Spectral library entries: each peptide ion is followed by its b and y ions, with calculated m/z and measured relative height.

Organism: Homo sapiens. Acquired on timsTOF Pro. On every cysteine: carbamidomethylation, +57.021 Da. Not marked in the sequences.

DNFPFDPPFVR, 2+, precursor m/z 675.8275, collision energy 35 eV
518.309 597 y4
615.361 999 y5
730.388 123 y6
877.457 487 y7
974.509 208 y8

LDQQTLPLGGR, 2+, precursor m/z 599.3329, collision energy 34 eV
289.162 403 y3
485.235 205 b4
499.299 999 y5
586.283 312 b5
612.383 470 y6
699.367 336 b6
713.430 683 y7
841.489 280 y8
969.548 170 y9
1084.575 612 y10

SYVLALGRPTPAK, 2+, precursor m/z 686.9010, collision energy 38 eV
251.103 790 b2
350.171 763 b3
463.255 574 b4
513.303 641 y5
534.292 398 b5
647.376 486 b6
669.404 432 y6
726.426 452 y7
839.510 770 y8
910.547 635 y9
1023.631 999 y10
1058.599 580 b10
1122.699 290 y11
1226.689 560 b12

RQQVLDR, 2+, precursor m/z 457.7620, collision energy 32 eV
285.167 999 b2
290.146 548 y2
403.230 305 y3
413.226 676 b3
502.298 463 y4
512.294 524 b4
625.378 573 b5
630.357 518 y5
740.405 731 b6
758.416 950 y6

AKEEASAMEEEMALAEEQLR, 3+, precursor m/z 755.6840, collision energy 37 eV
429.738 751 y7²⁺
603.253 615 b11²⁺
659.819 999 y11²⁺
668.773 837 b12²⁺
674.347 529 y5
704.292 640 b13²⁺
745.384 700 y6
858.468 478 y7
929.505 324 y8
947.414 154 b9
1060.546 623 y9
1189.588 598 y10
1205.499 324 b11

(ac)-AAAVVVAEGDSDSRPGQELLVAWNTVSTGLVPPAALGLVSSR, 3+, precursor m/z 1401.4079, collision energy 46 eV
553.334 426 b6
618.357 663 y6
810.436 999 b9
1048.579 827 y21²⁺
1067.621 442 y11

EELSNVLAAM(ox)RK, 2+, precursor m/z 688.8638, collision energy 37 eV
372.177 404 b3
450.249 326 y3
521.286 609 y4
573.251 298 b5
592.324 588 y5
672.320 524 b6
705.408 999 y6
804.476 418 y7
1005.551 128 y9

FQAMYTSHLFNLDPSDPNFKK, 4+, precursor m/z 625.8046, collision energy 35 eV
276.134 514 b2
317.190 262 y5²⁺
347.171 181 b3
466.745 95 y8²⁺
478.212 214 b4
524.259 633 y9²⁺
536.319 95 y4
613.787 480 b10²⁺
633.372 680 y5
748.399 342 y6
833.390 314 b14²⁺
835.431 999 y7
836.428 361 y14²⁺
932.484 257 y8
1047.510 266 y9

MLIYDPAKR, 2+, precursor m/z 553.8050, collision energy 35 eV
245.132 291 b2
374.251 172 y3
471.304 999 y4
586.331 516 y5
749.394 696 y6
862.478 557 y7

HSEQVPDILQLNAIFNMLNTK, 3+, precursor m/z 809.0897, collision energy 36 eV
362.203 466 y3
453.719 493 b8²⁺
475.287 500 y4
482.199 639 b4
510.261 646 b9²⁺
574.291 526 b10²⁺
581.268 952 b5
583.305 586 y10²⁺
606.328 453 y5
687.854 773 b12²⁺
703.877 473 y12²⁺
720.371 466 y6
723.373 999 b13²⁺
793.348 653 b7
867.439 746 y7
906.432 693 b8
910.471 766 b16²⁺
975.991 932 b17²⁺
980.523 533 y8
1019.516 526 b9
1051.560 813 y9
1147.574 566 b10
1165.603 60 y10
1260.658 566 b11
1278.688 240 y11
1374.701 340 b12
1445.738 733 b13

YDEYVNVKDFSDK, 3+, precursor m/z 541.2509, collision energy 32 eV
349.172 785 y3
408.140 999 b3
496.240 476 y4
526.275 714 y9²⁺
611.267 634 y5
739.362 262 y6
838.430 396 y7
952.473 452 y8

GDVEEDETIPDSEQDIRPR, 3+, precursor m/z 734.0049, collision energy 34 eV
272.124 458 b3
401.167 541 b4
500.762 767 y8²⁺
530.209 619 b5
541.357 316 y4
606.802 438 y10²⁺
645.236 677 b6
656.384 342 y5
663.344 683 y11²⁺
713.868 999 y12²⁺
774.279 354 b7
778.389 445 y13²⁺
784.442 219 y6
835.903 541 y14²⁺
875.326 271 b8
900.424 393 y15²⁺
964.921 548 b17²⁺
964.945 716 y16²⁺
1014.479 503 y17²⁺
1115.544 342 y9
1212.597 451 y10

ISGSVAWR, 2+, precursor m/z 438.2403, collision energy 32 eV
345.177 859 b4
432.235 687 y3
531.304 195 y4
675.357 429 y6
762.389 999 y7